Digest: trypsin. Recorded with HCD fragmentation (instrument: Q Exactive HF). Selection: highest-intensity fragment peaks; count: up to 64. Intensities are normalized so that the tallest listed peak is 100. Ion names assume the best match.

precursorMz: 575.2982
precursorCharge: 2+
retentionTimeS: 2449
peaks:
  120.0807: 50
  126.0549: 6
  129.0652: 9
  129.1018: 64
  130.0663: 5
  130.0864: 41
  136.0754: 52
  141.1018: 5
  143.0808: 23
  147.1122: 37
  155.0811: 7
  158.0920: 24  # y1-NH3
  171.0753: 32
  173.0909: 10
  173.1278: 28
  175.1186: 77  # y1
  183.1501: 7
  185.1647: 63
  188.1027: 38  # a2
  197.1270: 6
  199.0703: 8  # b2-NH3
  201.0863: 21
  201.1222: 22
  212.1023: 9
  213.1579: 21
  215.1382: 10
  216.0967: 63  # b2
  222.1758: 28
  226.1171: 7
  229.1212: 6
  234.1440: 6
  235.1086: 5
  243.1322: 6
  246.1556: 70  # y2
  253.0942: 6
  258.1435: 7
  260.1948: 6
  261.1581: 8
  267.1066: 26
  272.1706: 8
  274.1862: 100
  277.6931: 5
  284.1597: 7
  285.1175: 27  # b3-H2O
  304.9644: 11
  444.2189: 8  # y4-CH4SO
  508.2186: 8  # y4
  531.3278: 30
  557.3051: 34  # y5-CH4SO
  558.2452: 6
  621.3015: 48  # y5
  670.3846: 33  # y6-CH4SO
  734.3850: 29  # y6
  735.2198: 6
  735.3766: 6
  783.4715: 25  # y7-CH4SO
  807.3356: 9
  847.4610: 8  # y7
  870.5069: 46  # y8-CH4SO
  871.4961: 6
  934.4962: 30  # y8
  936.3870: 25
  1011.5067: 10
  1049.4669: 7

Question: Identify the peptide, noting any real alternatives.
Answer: NTSLIIM(+15.99)DAR
Match probability: 99%

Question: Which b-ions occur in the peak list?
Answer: b2.

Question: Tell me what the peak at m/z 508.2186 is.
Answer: At m/z 508.2186 the ion is y4, which denotes the last 4 residues (MDAR), charge 1+.